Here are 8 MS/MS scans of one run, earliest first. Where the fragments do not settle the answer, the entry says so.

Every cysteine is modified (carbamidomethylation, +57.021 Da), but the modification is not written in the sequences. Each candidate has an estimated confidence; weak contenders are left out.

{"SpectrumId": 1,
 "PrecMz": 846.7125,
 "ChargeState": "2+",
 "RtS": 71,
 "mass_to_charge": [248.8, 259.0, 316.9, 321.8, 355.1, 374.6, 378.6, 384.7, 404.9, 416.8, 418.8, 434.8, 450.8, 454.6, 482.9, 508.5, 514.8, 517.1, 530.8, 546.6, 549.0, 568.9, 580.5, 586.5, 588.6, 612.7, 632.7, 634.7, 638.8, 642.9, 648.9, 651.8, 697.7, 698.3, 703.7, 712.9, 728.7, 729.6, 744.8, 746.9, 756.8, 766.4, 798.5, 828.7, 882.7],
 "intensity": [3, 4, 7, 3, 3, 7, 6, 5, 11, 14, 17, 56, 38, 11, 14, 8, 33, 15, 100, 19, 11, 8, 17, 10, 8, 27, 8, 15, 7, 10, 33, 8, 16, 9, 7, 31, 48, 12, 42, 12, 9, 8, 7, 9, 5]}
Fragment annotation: nothing assigned
Top candidate: no reliable match
Observed mass: 1691.410 Da

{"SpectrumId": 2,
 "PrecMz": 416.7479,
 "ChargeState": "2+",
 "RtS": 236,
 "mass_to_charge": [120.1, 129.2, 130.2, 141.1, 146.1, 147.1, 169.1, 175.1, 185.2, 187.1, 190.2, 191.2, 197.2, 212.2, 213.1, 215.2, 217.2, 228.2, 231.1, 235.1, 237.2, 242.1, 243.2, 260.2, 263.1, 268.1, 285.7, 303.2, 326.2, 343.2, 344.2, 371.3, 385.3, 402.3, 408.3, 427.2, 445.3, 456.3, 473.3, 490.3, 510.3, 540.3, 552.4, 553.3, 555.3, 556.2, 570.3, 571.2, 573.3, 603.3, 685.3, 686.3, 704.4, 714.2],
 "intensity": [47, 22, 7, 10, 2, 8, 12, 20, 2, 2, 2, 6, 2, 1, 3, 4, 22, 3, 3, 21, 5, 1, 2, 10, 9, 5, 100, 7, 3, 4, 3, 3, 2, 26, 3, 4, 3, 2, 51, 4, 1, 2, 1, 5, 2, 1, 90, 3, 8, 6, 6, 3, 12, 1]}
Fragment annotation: nothing assigned
Top candidate: none found
Observed mass: 831.481 Da

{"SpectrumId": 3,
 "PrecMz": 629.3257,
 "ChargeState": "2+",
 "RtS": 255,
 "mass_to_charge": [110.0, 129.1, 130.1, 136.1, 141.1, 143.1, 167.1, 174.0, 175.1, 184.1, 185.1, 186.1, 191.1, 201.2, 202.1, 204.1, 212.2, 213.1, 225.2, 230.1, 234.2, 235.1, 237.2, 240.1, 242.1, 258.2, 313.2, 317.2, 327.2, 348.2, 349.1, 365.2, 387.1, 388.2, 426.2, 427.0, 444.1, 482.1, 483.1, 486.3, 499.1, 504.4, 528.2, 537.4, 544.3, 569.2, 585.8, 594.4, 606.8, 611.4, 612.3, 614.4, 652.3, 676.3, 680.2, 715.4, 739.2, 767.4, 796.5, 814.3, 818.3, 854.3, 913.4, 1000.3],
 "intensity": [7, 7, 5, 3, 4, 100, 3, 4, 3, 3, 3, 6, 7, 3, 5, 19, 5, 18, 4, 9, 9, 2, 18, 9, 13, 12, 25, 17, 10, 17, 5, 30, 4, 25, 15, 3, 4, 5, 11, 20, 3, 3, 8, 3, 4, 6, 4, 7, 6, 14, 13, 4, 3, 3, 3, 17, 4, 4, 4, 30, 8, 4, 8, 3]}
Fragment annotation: nothing assigned
Top candidate: none found
Observed mass: 1256.637 Da

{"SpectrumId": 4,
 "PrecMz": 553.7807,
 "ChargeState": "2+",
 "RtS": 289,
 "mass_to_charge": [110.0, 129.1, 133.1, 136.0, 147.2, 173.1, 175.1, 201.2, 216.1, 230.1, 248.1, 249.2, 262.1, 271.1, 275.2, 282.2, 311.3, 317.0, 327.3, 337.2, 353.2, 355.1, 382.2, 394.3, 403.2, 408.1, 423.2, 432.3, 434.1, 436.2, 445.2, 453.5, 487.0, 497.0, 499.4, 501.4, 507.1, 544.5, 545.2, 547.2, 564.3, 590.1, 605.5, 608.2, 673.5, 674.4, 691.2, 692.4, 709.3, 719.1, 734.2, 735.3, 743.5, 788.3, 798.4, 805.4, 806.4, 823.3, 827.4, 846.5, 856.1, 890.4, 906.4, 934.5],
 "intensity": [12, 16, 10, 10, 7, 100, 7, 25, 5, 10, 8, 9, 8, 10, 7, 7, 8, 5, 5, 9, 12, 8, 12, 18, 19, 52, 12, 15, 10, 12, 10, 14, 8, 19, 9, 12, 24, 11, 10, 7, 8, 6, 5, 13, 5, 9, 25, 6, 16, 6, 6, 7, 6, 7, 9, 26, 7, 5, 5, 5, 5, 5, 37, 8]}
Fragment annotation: nothing assigned
Top candidate: not identified
Observed mass: 1105.547 Da

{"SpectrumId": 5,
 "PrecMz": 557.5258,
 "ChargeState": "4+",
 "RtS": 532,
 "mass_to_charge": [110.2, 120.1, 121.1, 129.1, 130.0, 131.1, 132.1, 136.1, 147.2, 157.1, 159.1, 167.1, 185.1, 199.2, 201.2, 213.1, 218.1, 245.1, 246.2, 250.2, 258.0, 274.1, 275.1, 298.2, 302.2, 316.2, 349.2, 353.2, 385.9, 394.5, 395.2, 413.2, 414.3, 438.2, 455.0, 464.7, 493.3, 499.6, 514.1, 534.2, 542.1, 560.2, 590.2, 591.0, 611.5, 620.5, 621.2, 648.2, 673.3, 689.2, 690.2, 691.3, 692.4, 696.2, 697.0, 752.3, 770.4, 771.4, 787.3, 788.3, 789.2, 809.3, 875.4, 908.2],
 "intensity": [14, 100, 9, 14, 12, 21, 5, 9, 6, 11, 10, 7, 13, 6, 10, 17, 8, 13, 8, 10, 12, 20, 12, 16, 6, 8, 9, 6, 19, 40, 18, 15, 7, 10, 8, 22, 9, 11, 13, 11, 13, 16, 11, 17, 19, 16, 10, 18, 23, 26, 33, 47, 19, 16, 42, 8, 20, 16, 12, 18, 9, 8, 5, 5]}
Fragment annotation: nothing assigned
Top candidate: no confident match
Observed mass: 2226.074 Da

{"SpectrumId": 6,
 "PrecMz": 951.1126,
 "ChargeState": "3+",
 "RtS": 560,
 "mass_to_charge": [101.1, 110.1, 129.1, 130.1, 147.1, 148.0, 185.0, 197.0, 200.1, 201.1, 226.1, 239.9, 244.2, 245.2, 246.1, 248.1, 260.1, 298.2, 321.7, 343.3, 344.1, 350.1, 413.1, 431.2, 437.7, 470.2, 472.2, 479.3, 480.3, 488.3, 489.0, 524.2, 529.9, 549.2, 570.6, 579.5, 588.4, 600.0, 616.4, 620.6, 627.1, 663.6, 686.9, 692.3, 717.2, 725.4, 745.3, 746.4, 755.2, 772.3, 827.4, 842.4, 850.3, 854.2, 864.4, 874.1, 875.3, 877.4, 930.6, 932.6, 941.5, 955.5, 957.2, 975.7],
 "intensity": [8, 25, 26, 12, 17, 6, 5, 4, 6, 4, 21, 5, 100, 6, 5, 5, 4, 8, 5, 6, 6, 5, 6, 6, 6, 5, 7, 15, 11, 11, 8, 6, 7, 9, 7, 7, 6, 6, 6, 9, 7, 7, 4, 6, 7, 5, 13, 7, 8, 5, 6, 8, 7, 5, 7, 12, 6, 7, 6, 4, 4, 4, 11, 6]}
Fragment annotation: {"Imm-H": 110.1, "y(1)-H2O+": 129.1, "y(1)+": 147.1, "y(2)-H2O+": 226.1, "y(2)+": 244.2, "y(3)+": 343.3, "b(3)-NH3+": 413.1, "b(4)-NH3+": 470.2, "b(8)++ or y(12)+++": 488.3, "y(9)++": 549.2, "b(5)+": 616.4, "b(6)+": 745.3, "b(6)+ iso1": 746.4, "b(7)+": 874.1, "b(7)+ iso1": 875.3}
Top candidate: CLRGEEETVTTLDYSHCSLEQVPK
Assignment confidence: fairly confident
Intensity explained: 46%
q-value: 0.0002
Observed mass: 2850.316 Da

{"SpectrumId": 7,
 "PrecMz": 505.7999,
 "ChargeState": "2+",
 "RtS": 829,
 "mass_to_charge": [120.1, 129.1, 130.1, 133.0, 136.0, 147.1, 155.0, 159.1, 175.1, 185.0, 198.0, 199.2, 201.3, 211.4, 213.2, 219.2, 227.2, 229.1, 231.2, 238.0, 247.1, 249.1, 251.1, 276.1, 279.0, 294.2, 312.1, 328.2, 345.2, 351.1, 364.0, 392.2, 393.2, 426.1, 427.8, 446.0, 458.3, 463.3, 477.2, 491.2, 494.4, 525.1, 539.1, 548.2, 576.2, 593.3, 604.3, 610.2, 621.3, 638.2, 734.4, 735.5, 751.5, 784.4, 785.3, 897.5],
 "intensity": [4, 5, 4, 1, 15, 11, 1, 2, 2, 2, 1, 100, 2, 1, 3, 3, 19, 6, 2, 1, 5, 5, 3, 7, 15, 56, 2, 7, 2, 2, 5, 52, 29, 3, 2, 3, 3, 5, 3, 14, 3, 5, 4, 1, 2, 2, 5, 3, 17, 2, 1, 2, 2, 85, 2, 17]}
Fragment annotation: {"Imm-F": 120.1, "y(1)-H2O+": 129.1, "Imm-Y": 136.0, "y(1)+": 147.1, "a(2)+": 199.2, "b(2)+": 227.2, "y(2)-H2O+": 276.1, "y(2)+": 294.2, "y(3)+": 393.2, "y(5)-NH3+": 604.3, "y(5)+": 621.3, "y(6)+": 784.4, "y(6)+ iso1": 785.3, "y(7)+": 897.5}
Top candidate: LLYDIVFK
Assignment confidence: fairly confident
Intensity explained: 66%
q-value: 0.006
Observed mass: 1009.585 Da

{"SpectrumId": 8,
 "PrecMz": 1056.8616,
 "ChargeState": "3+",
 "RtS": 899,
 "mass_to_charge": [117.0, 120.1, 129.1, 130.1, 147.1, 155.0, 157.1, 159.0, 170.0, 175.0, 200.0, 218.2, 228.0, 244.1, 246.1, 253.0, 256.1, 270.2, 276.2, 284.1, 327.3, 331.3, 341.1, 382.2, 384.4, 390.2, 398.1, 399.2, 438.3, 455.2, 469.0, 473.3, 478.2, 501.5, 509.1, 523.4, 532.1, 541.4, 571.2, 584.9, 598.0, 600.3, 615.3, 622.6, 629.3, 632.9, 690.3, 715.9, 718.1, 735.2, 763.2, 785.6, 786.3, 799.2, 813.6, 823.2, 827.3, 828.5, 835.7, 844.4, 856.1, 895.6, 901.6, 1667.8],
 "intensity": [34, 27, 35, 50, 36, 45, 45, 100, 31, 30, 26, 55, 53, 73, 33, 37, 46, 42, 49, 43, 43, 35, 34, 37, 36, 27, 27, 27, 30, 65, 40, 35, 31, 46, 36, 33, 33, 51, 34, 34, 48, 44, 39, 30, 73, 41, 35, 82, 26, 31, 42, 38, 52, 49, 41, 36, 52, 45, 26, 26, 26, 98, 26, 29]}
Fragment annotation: {"y(1)-H2O+": 129.1, "y(1)+": 147.1, "Imm-W": 159.0, "b(3)++ or y(2)-H2O+": 200.0, "y(2)+": 218.2, "b(2)+": 270.2, "y(3)+": 331.3, "b(3)+": 399.2, "y(5)+": 501.5, "y(6)+": 629.3, "b(13)++": 763.2, "y(8)+": 785.6, "y(15)++": 823.2, "b(6)+": 827.3, "y(9)-H2O+": 895.6}
Top candidate: LREWLETAGPWGQAAWQDCQGVQGLLAK
Assignment confidence: fairly confident
Intensity explained: 28%
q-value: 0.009
Observed mass: 3167.563 Da

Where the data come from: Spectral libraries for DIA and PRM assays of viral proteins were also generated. Peptides were generated by digestion with trypsin. Instrument: Orbitrap Fusion Lumos. Fragments were measured at unit resolution, so match them within 0.5 m/z.